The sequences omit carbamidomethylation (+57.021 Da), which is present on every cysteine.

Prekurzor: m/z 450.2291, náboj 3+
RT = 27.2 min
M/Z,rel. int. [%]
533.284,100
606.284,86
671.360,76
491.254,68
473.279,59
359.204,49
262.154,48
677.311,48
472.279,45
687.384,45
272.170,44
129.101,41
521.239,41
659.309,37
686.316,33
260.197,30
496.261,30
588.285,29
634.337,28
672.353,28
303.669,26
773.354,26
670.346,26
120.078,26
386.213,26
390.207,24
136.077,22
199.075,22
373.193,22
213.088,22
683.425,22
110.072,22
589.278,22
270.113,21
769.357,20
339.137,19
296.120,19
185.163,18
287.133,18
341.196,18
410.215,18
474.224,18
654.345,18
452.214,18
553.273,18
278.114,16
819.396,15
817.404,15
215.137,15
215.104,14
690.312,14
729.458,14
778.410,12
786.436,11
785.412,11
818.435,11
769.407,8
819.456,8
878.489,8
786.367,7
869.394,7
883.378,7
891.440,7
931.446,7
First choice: ASLEGTLADTQSR
ID confidence: 99%
Calculated monoisotopic mass: 1347.6630 Da | Error: +1.8 ppm | Intensity explained: 25% | Backbone bonds with an ion: 6 of 12 | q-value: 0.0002 | Precursor neutral mass: 1347.665 Da
Assigned peaks:
y2 262.154
y3 390.207
y4-NH3 474.224
y4 491.254
y5-H2O 588.285
y5 606.284
b7-H2O 654.345
y6-H2O 659.309
b7 672.353
y6 677.311
y8 891.440
y9-NH3 931.446

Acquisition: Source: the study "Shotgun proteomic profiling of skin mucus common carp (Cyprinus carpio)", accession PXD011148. The sample under study is from Cyprinus carpio. The peptides come from proteins digested with trypsin. Measured on TripleTOF 5600.